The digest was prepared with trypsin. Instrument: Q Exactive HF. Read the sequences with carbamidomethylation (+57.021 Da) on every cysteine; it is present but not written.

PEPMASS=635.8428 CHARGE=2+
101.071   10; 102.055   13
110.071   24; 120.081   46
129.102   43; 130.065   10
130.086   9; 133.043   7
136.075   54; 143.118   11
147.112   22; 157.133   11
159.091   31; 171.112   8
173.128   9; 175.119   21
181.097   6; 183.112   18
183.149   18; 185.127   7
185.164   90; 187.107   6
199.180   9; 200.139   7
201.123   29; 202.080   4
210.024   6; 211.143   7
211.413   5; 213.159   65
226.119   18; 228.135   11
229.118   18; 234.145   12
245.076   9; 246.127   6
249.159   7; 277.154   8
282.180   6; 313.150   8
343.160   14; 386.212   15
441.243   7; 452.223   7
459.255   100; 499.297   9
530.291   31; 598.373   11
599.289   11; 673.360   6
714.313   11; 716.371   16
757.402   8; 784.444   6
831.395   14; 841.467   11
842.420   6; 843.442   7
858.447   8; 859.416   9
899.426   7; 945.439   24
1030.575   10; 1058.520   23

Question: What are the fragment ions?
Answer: {"y1 +K": 147.112, "y2 +S": 234.145, "y4 +PQ": 459.255, "y5 +A": 530.291, "y6 +W": 716.371, "y7 +D": 831.395, "y8 +N": 945.439, "y9 +L": 1058.520, "b2 +LV": 213.159, "y1-H2O": 129.102, "y1-NH3": 130.086, "y4-H2O": 441.243, "a2": 185.164, "int. LN-CO": 200.139, "int. PQ": 226.119, "int. LN": 228.135, "int. PQS": 313.150, "int. LND": 343.160, "immonium Q": 101.071, "immonium W": 159.091}

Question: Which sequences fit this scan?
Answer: LVLNDWAPQSK
Confidence: secure, 99%

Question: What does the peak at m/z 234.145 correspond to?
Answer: The annotation at m/z 234.145 is y2, which stands for the last 2 residues (SK), charge 1+.

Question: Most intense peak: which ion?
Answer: m/z 459.255 represents y4, namely the last 4 residues (PQSK), charge 1+.

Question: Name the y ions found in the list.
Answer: y1, y2, y4, y5, y6, y7, y8 and y9.

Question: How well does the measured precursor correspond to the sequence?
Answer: Against the calculated m/z of 635.8431, the error is -0.5 ppm.